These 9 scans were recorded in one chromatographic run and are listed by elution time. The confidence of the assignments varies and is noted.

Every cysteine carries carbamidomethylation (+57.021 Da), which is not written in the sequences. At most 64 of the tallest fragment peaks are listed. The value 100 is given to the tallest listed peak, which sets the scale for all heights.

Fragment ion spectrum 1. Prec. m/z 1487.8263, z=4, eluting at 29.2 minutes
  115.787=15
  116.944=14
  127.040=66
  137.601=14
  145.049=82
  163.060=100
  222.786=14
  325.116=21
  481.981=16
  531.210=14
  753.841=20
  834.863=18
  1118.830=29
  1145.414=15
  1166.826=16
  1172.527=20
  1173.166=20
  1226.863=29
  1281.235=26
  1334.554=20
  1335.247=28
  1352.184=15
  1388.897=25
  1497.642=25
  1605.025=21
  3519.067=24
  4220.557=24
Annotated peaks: no ion series assigned
Possible identities: unknown
Precursor neutral mass: 5947.276 Da

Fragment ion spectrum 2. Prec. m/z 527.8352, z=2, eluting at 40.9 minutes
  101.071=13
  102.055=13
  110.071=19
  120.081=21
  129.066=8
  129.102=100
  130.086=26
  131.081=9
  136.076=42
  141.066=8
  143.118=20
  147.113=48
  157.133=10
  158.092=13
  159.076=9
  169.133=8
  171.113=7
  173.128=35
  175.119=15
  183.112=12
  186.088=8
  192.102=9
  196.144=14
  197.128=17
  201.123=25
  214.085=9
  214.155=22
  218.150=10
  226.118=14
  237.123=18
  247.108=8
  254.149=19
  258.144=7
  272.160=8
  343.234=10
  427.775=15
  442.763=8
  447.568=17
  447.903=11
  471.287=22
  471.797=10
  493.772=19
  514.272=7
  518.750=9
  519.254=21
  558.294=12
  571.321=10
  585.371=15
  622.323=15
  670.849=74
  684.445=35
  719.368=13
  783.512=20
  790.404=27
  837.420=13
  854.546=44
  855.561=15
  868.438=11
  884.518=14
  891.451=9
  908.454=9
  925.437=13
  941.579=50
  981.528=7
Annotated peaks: no ion series assigned
Possible identities: not identified
Precursor neutral mass: 1053.656 Da

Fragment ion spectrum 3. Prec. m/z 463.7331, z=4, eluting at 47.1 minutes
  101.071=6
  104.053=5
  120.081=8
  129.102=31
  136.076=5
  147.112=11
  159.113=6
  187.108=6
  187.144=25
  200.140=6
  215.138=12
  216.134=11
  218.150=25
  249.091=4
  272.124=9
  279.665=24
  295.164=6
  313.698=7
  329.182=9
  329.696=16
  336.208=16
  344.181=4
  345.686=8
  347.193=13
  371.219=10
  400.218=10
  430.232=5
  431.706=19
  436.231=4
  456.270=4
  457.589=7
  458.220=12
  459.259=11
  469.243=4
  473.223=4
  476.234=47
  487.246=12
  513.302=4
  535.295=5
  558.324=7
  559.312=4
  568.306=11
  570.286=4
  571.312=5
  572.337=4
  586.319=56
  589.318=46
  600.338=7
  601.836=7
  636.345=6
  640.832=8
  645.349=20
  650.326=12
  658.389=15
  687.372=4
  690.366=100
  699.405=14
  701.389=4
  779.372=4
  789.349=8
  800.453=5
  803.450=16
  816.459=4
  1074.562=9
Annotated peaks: no ion series assigned
Possible identities: no reliable match
Precursor neutral mass: 1850.903 Da

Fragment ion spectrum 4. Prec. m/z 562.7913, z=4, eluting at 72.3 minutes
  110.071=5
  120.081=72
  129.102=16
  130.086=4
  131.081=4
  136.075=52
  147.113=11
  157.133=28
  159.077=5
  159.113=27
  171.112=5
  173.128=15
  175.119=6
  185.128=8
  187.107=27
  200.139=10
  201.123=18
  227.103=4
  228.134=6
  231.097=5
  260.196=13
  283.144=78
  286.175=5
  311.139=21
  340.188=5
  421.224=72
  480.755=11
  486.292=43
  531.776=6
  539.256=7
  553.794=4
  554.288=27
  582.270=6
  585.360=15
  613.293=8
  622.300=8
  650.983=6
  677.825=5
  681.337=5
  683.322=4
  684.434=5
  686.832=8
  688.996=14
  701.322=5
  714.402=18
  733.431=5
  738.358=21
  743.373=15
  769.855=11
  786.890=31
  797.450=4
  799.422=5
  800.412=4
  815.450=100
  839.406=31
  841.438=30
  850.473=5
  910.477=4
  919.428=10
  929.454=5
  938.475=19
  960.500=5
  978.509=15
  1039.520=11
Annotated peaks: no ion series assigned
Possible identities: no peptide assigned
Precursor neutral mass: 2247.136 Da
Some peaks fit a peptide that may have been co-isolated: SVVTGVEMFR/2 at m/z 562.79, with y1 175.119; b2 187.107; b3 286.175; y4 582.270; y5 681.337; y6 738.358; y7 839.406; y8 938.475

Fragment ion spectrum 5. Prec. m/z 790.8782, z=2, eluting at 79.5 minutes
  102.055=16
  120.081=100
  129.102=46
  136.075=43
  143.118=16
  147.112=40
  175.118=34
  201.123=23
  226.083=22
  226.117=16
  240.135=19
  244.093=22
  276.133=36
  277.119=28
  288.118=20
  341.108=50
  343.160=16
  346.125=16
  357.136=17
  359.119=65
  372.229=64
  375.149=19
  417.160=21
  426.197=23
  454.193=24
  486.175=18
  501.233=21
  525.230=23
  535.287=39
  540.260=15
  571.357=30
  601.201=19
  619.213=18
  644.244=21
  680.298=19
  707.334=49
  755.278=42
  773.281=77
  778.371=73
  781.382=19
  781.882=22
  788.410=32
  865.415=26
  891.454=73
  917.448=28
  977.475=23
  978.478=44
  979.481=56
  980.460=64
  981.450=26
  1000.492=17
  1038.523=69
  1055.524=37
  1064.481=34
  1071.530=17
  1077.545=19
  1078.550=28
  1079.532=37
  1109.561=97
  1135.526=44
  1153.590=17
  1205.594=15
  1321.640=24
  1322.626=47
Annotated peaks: imm F 120.081; y10 1109.561; y7 778.371; y8 891.454; y9 1038.523; b3 359.119; b3-H2O 341.108; y6 707.334; y1-H2O 129.102; imm Y 136.075; y1 147.112; y4 535.287; b4-H2O 454.193; b5-H2O 525.230; parent-H2O²⁺ 781.882; b2 244.093; b2-H2O 226.083; internal-PQ 226.117; internal-NDI 343.160; a1 102.055
Possible identities:
1) ENDIAFLAGDYPQK | good, 90%
Monoisotopic mass: 1579.7518 Da
Error: -6.3 ppm
Matched intensity: 42%
Precursor neutral mass: 1579.742 Da
Probable co-eluting peptide: GIFQAM[Oxidation]EGCPVTVR/2 at m/z 790.88, with y1 175.118; y5 571.357; y7 788.410; y8 917.448; y9 1064.481; y10 1135.526

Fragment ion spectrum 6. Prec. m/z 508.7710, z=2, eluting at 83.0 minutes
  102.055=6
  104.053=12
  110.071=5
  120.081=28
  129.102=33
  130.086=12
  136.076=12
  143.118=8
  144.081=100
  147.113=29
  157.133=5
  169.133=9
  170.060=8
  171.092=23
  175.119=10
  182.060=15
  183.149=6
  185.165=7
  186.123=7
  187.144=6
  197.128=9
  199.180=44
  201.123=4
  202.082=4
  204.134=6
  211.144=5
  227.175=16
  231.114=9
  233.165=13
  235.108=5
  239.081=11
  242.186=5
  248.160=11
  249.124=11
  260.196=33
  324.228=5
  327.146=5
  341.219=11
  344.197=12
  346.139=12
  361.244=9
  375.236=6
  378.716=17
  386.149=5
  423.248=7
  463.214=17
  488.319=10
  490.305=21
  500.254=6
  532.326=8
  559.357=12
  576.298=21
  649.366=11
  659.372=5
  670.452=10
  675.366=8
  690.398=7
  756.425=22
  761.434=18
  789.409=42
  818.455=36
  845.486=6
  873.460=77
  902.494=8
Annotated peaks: no ion series assigned
Possible identities: none found
Precursor neutral mass: 1015.527 Da
Some peaks fit a peptide that may have been co-isolated: IINVLGSDGK/2 at m/z 508.30, with y1 147.113; y2 204.134; b2 227.175; b3 341.219; y5 463.214; y6 576.298; y7 675.366; y8 789.409; y9 902.494

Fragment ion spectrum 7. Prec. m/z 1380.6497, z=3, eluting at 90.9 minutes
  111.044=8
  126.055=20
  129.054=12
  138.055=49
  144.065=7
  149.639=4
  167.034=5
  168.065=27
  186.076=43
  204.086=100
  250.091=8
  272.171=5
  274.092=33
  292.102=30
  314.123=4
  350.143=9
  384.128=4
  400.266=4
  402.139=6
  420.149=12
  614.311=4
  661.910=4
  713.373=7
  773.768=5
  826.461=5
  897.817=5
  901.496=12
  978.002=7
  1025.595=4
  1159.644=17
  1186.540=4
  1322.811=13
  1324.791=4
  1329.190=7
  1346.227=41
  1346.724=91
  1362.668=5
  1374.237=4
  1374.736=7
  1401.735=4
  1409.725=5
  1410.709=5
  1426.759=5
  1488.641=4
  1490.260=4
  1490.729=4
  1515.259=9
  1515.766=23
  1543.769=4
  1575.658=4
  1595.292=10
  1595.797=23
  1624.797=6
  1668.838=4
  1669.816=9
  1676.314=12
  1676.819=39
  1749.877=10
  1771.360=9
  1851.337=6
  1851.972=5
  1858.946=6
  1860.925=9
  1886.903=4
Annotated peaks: no ion series assigned
Possible identities: none found
Precursor neutral mass: 4138.927 Da

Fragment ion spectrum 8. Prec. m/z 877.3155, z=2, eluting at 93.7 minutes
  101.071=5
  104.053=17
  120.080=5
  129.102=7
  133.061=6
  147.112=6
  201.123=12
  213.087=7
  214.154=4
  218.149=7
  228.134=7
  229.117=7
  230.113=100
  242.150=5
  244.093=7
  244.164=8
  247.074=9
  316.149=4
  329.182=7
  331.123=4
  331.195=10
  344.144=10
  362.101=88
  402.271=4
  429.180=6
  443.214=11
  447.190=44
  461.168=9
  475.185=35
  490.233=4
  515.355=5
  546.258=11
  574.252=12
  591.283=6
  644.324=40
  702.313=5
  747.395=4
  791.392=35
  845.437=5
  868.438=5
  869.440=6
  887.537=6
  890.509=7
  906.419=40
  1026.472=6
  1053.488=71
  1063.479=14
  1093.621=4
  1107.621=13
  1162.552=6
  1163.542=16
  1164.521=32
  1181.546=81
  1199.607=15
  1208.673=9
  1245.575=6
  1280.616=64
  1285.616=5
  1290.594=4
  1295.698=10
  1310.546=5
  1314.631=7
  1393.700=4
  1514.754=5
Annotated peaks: no ion series assigned
Possible identities: unassigned
Precursor neutral mass: 1752.616 Da
Some peaks fit a peptide that may have been co-isolated: MDDIVQFDFPTDSPK/2 at m/z 877.89, with y1 147.112; y2 244.164; b2 247.074; y3 331.195; b3 362.101; b4 475.185; b5 574.252; y6 644.324; b6 702.313; y7 791.392; y8 906.419; y9 1053.488; y10 1181.546; y11 1280.616; y12 1393.700

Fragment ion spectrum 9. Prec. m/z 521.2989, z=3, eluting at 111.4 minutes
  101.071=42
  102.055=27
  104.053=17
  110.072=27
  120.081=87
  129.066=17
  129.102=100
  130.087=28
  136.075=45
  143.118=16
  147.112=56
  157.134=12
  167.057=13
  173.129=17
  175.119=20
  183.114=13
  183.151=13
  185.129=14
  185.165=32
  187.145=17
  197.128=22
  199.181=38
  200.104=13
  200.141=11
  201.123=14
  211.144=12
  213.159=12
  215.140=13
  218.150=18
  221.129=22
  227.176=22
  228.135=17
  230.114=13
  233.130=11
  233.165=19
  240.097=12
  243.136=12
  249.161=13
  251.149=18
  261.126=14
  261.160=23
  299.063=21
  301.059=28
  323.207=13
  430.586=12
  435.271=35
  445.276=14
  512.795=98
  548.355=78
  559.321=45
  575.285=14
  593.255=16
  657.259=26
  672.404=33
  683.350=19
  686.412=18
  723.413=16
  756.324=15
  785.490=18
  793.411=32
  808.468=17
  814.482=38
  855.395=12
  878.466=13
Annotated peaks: no ion series assigned
Possible identities: not identified
Precursor neutral mass: 1560.875 Da
Some peaks fit a peptide that may have been co-isolated: HLALLPYVTDM[Oxidation]M[Oxidation]K/3 at m/z 521.93, with y1 147.112; b2 251.149; b4 435.271; b5 548.355; y5 657.259; y6 756.324; b7 808.468

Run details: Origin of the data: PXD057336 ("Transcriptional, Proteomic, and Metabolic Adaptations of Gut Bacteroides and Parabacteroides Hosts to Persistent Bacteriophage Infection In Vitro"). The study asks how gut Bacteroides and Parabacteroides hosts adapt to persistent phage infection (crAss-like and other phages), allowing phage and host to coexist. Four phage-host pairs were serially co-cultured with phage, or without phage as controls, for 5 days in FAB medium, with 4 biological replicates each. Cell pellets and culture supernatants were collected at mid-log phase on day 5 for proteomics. The proteins were cleaved with trypsin. Fragment spectra were generated by HCD and measured on Orbitrap Exploris 480.